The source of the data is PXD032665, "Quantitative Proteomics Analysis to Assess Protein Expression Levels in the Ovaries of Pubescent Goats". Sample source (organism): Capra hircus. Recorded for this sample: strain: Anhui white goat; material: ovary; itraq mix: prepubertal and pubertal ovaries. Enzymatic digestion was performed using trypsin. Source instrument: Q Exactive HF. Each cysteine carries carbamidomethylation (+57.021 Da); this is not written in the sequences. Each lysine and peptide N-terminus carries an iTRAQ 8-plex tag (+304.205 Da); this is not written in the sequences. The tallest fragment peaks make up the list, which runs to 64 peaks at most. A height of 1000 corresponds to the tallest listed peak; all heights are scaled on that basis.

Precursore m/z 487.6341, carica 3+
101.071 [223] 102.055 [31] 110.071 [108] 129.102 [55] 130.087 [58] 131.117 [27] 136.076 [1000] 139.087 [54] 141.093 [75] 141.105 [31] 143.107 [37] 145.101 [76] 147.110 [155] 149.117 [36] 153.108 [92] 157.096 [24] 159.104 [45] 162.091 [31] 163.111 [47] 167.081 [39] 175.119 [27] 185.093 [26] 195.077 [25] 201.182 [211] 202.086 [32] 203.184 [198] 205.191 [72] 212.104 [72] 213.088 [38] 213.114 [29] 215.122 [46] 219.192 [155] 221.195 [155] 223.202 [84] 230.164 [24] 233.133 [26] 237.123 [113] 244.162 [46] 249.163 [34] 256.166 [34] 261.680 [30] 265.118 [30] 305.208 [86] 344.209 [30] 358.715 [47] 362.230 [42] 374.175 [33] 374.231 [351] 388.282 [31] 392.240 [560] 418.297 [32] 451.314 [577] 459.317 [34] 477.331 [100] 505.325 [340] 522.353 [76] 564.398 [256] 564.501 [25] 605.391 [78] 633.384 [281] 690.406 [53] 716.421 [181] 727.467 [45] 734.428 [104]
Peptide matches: {"SLQTYLK": 0.98}
Modified residues: only the fixed ones
Cleavages seen: 6 of 6
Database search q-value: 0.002
Peak identities:
101.071 [223] [imm Q] 102.055 [31] [unassigned] 110.071 [108] [unassigned] 129.102 [55] [unassigned] 130.087 [58] [unassigned] 131.117 [27] [unassigned] 136.076 [1000] [imm Y] 139.087 [54] [unassigned] 141.093 [75] [unassigned] 141.105 [31] [unassigned] 143.107 [37] [unassigned] 145.101 [76] [unassigned] 147.110 [155] [unassigned] 149.117 [36] [unassigned] 153.108 [92] [unassigned] 157.096 [24] [unassigned] 159.104 [45] [unassigned] 162.091 [31] [unassigned] 163.111 [47] [unassigned] 167.081 [39] [unassigned] 175.119 [27] [unassigned] 185.093 [26] [unassigned] 195.077 [25] [unassigned] 201.182 [211] [unassigned] 202.086 [32] [unassigned] 203.184 [198] [unassigned] 205.191 [72] [unassigned] 212.104 [72] [unassigned] 213.088 [38] [unassigned] 213.114 [29] [unassigned] 215.122 [46] [unassigned] 219.192 [155] [unassigned] 221.195 [155] [unassigned] 223.202 [84] [unassigned] 230.164 [24] [unassigned] 233.133 [26] [unassigned] 237.123 [113] [int. TY-28] 244.162 [46] [unassigned] 249.163 [34] [unassigned] 256.166 [34] [unassigned] 261.680 [30] [unassigned] 265.118 [30] [int. TY] 305.208 [86] [whole tag] 344.209 [30] [unassigned] 358.715 [47] [unassigned] 362.230 [42] [unassigned] 374.175 [33] [unassigned] 374.231 [351] [unassigned] 388.282 [31] [unassigned] 392.240 [560] [b1] 418.297 [32] [unassigned] 451.314 [577] [y1] 459.317 [34] [unassigned] 477.331 [100] [a2] 505.325 [340] [b2] 522.353 [76] [unassigned] 564.398 [256] [y2] 564.501 [25] [unassigned] 605.391 [78] [a3] 633.384 [281] [b3] 690.406 [53] [unassigned] 716.421 [181] [b4-18] 727.467 [45] [y3] 734.428 [104] [b4]